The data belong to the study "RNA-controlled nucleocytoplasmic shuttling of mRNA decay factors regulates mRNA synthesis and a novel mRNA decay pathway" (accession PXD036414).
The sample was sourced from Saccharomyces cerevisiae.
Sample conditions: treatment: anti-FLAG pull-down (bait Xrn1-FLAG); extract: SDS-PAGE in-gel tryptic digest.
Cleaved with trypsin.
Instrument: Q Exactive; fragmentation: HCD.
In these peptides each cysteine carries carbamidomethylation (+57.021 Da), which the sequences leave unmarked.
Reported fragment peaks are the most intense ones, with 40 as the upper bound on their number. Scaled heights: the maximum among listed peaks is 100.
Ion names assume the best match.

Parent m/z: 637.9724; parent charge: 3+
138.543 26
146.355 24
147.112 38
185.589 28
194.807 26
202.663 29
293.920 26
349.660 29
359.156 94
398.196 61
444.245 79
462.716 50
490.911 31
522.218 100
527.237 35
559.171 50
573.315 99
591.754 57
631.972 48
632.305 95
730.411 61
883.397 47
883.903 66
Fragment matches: {"y1": 147.112, "b6^2": 398.196, "y4": 444.245, "b7^2": 462.716, "b8^2": 527.237, "b9^2": 591.754, "precursor-H2O^3": 631.972, "precursor-NH3^3": 632.305, "y7": 730.411, "b15^2": 883.397, "b15^2 13C": 883.903}
Suggested sequence: RKHEEDEEESAKPAEK
Confidence: 90%
PTMs: none
Monoisotopic mass: 1910.8970 Da
Mass error: -0.9 ppm
Cleavages seen: 6 of 15
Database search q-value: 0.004
Species: Saccharomyces cerevisiae
Neutral mass: 1910.895 Da
Stretches of unproven order: R1-D6, S10-K12, P13-E15